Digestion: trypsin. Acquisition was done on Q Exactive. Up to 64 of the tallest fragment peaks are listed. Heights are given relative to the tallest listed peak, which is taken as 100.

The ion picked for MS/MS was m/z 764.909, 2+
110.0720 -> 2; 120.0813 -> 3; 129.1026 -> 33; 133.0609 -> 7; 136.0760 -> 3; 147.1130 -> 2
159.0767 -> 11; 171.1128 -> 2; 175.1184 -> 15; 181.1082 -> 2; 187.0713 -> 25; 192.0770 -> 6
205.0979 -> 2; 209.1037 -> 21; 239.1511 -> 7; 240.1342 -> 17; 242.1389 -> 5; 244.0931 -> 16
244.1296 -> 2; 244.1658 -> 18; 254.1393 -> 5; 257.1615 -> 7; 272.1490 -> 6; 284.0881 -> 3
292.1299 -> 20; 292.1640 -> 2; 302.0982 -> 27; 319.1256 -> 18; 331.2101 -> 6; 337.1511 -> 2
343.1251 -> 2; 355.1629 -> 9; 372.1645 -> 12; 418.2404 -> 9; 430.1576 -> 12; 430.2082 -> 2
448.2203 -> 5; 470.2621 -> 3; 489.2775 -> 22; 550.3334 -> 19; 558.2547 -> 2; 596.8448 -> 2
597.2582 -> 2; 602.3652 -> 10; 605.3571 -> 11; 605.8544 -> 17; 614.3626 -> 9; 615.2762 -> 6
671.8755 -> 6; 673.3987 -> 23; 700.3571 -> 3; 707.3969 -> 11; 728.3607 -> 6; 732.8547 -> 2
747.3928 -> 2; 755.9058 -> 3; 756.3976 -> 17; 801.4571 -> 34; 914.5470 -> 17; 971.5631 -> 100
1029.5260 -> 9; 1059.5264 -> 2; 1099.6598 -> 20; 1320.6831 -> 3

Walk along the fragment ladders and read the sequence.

The precursor sits at m/z 764.909 with charge 2+, so the neutral mass is 1527.803 Da.

Beginning at water plus a proton (19.018), read the y ions from the C-terminus:
y1 175.1184: +156.1006 = R
y 331.2101: +156.0917 = perhaps R, or G + V (order unknown)
y 418.2404: +87.0303 = S
y 489.2775: +71.0371 = A
y 602.3652: +113.0877 = L/I
y 673.3987: +71.0335 = A
y 801.4571: +128.0584 = Q
y 914.5470: +113.0899 = L/I
y 971.5631: +57.0161 = G
y 1099.6598: +128.0967 = K
What remains between the final y ion and the whole peptide (MH+)? 429.15 = a gap that this step does not resolve

Reading the b ions from the N-terminus, with a proton (1.007) as the start:
b 187.0713: +186.0640 = perhaps W, or A + D, or E + G (order unknown)
b 302.0982: +115.0269 = D
b 430.1576: +128.0594 = Q
b 558.2547: +128.0971 = K
b 615.2762: +57.0215 = G
b 728.3607: +113.0845 = L/I

Together the steps give [186.0640 Da]DQKGLQALAS[156.0917 Da]R, with each open stretch written as its mass. Leu and Ile weigh the same, so both are written L.

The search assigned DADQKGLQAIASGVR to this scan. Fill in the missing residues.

The gap of 186.0640 is DA, calculated 186.064.
The gap of 156.0917 is GV, calculated 156.090.
Total: 1527.801 Da calculated, 1527.803 Da from the precursor.

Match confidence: 99%
Interpreted peaks:
* 159.08 = a2+
* 171.11 = int(GL)
* 175.12 = y1+
* 187.07 = b2+
* 244.09 = int(DQ)
* 244.13 = int(SGV)
* 257.16 = y2-NH3+
* 284.09 = b3-H2O+
* 302.10 = b3+
* 331.21 = y3+
* 418.24 = y4+
* 430.16 = b4+
* 489.28 = y5+
* 550.33 = y11++
* 558.25 = b5+
* 597.26 = b6-H2O+
* 602.37 = y6+
* 605.36 = y12-H2O++
* 605.85 = y12-NH3++
* 614.36 = y12++
* 615.28 = b6+
* 671.88 = y13++
* 673.40 = y7+
* 707.40 = y14++
* 728.36 = b7+
* 755.91 = precursor-H2O++
* 756.40 = precursor-NH3++
* 801.46 = y8+
* 914.55 = y9+
* 971.56 = y10+
* 1099.66 = y11+